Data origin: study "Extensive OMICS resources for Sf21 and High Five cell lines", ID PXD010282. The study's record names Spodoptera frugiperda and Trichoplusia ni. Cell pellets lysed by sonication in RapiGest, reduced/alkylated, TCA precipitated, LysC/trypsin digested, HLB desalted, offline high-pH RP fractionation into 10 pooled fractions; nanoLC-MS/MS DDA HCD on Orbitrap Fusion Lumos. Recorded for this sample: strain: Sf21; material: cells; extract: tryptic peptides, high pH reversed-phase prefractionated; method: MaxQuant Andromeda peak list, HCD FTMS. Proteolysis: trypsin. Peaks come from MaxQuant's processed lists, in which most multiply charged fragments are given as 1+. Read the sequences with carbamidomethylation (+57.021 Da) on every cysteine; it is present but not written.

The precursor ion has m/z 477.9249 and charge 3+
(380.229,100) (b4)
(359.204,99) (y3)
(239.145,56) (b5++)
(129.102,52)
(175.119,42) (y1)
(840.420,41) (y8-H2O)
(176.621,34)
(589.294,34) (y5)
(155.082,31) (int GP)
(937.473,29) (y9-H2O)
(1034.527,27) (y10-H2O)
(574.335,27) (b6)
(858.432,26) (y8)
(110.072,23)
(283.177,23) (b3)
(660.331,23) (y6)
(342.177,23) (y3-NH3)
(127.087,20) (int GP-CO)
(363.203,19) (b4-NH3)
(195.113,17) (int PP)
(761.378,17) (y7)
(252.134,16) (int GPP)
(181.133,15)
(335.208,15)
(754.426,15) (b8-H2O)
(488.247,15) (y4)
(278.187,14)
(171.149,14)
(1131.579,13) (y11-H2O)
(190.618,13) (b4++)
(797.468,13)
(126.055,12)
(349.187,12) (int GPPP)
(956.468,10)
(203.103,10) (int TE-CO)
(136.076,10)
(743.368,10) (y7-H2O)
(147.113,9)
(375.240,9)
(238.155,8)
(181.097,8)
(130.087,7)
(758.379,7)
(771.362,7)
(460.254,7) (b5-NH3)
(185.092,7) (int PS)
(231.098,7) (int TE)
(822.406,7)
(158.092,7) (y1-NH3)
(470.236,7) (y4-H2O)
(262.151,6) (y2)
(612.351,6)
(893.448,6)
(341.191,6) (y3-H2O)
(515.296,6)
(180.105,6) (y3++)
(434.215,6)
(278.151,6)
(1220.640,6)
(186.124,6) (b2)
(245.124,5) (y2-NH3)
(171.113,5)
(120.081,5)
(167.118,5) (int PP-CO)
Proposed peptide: KGPPPPPTATEPSR 99%
Mods: none
Elemental formula: C63H102N18O20
Intensity explained: 72%
Measured neutral mass: 1430.753 Da